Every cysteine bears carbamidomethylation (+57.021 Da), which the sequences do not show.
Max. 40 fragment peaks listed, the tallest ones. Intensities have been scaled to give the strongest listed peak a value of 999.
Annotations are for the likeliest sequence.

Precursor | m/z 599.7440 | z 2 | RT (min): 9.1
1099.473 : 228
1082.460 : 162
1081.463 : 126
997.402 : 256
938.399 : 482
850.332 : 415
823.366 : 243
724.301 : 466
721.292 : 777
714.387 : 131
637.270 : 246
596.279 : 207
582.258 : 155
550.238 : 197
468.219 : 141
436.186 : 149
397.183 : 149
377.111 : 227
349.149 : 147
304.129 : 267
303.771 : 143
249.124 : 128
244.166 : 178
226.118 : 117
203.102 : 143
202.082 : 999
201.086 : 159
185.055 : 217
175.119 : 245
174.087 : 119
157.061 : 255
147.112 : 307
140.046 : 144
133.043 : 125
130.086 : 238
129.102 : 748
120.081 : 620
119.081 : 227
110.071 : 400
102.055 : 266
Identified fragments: y1 +K at 147.112 | y3 +CE at 436.186 | y6 +GNN at 721.292 | y7 +E at 850.332 | y8 +F at 997.402 | b2 +SN at 202.082 | b3 +F at 349.149 | y1-H2O at 129.102 | y1-NH3 at 130.086 | b2-NH3 at 185.055 | a2 at 174.087 | Imm-E at 102.055 | Imm-F at 120.081 | Imm-C(cam) at 133.043
Likeliest peptide: SNFEGNNCEK
Confidence: firm
Other contenders: n/a
PTMs: only the fixed ones | Calculated mass: 1197.4721 Da | Bond coverage: 5 of 9 | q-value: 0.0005 | Termini: one end was not made by the enzyme | Order not fixed by the main ion series: S1-N2, G5-N7, C8-E9

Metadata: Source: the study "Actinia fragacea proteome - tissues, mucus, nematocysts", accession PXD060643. The biological material was derived from Actinia fragacea. Experimental condition: extract: SDT buffer protein extract, trypsin digest. Proteins were cut into peptides with trypsin. What were the spectra measured on? Q Exactive HF.